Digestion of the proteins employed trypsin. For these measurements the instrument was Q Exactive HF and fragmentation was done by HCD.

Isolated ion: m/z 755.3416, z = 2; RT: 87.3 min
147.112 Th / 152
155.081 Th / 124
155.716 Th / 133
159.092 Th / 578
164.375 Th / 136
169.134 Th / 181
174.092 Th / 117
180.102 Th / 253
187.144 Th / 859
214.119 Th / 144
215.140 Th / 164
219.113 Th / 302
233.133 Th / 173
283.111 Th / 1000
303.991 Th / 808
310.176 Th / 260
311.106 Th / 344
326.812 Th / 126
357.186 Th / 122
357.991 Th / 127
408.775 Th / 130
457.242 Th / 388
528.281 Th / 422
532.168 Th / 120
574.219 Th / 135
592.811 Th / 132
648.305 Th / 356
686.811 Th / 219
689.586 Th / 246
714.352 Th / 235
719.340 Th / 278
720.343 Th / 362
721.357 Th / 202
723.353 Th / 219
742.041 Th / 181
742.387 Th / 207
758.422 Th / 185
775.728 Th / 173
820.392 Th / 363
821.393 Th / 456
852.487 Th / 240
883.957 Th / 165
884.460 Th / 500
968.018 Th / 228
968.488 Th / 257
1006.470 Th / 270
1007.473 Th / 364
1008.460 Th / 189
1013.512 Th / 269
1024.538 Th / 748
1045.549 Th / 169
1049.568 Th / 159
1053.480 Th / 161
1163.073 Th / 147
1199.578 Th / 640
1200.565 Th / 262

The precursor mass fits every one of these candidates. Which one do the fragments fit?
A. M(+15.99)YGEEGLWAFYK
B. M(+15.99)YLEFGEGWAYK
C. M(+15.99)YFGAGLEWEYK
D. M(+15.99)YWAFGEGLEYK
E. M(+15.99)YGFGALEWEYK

Candidate A, M(+15.99)YGEEGLWAFYK. Matched b and y ions: 9 for A, 4 for B, 4 for C, 5 for D and 4 for E.

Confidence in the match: very strong
Peak identities:
mz,ion
283.11,a2
1199.58,y10
159.09,W immonium
884.46,y7
528.28,y4
457.24,y3
311.11,b2
1013.51,y8
310.18,y2
714.35,y5
147.11,y1